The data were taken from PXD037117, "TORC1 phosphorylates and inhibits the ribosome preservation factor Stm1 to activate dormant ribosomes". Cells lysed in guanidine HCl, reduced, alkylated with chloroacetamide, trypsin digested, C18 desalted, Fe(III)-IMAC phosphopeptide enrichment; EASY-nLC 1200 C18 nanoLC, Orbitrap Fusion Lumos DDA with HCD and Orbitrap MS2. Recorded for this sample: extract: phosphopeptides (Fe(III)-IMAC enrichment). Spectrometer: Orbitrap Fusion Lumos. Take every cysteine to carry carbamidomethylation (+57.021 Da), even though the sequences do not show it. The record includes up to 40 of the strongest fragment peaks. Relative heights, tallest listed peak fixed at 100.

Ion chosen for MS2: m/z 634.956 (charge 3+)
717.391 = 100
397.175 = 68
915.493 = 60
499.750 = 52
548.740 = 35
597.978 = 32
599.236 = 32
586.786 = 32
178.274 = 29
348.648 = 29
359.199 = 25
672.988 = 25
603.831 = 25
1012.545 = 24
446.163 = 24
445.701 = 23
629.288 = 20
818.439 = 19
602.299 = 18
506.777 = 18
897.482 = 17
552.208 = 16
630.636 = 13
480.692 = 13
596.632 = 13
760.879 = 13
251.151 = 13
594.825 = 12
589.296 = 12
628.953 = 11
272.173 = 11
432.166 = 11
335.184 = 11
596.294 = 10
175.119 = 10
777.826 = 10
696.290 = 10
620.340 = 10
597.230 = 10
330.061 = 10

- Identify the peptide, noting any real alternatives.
  1. KHS(ph)PS(ph)PPPPTPTESRK	99%

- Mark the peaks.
  b_3-H3PO4+ (335.184) | b_6-H3PO4++ (348.648) | y_6++ (359.199) | b_7-H3PO4++ (397.175) | b_8-H3PO4++ (445.701) | b_7++ (446.163) | y_9++ (506.777) | y_11-H2O++ (594.825) | b_5-H3PO4+ (599.236) | prec-H3PO4+++ (602.299) | y_11++ (603.831) | y_5+ (620.340) | prec-H2O+++ (628.953) | prec-NH3+++ (629.288) | b_6-H3PO4+ (696.290) | y_6+ (717.391) | y_7+ (818.439) | y_8-H2O+ (897.482) | y_8+ (915.493) | y_9+ (1012.545)

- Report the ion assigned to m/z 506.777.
  That's y_9++ at m/z 506.777, in other words the last 9 residues (PPTPTESRK), charge 2+.

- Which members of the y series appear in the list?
  y5, y6, y7, y8, y9 and y11.

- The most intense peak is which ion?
  Ion: y_6+. m/z: 717.391. Corresponds to the last 6 residues (PTESRK), charge 1+.

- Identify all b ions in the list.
  b7.